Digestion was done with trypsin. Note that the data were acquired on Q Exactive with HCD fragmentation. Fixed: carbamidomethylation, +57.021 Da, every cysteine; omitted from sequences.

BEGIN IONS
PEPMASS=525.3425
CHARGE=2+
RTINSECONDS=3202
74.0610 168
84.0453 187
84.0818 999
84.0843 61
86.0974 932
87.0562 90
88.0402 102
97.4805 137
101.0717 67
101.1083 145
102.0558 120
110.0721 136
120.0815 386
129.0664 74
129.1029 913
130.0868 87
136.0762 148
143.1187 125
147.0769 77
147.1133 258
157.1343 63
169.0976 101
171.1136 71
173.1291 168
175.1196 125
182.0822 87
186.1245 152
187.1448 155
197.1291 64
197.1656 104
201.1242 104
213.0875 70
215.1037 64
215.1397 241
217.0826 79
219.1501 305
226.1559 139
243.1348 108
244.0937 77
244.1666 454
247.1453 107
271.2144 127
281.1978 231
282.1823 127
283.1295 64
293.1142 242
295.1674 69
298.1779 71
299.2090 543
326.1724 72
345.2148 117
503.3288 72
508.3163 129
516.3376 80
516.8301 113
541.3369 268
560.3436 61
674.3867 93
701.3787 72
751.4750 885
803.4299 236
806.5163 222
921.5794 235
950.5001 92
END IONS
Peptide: KGIPLPVTPK (99%)
Precursor error: +5.7 ppm
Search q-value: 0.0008
Observed mass: 1048.670 Da
Marked peaks:
74.06 imm(T)
84.08 imm(K-NH3)
86.10 imm(L/I)
101.11 a1+
129.10 y1-H2O+
130.09 y1-NH3+
143.12 int(GI-CO)
147.11 y1+
169.10 b2-NH3+
171.11 int(GI)
173.13 int(VT-CO)
186.12 b2+
197.13 int(PV)
201.12 int(VT)
226.16 y2-H2O+
244.17 y2+
271.21 a3+
281.20 b3-H2O+
282.18 b3-NH3+
298.18 int(PVT)
299.21 b3+
345.21 y3+
508.32 int(PLPVT)
516.34 precursor-H2O++
516.83 precursor-NH3++
541.34 y5+
751.48 y7+
806.52 b8+
921.58 y9+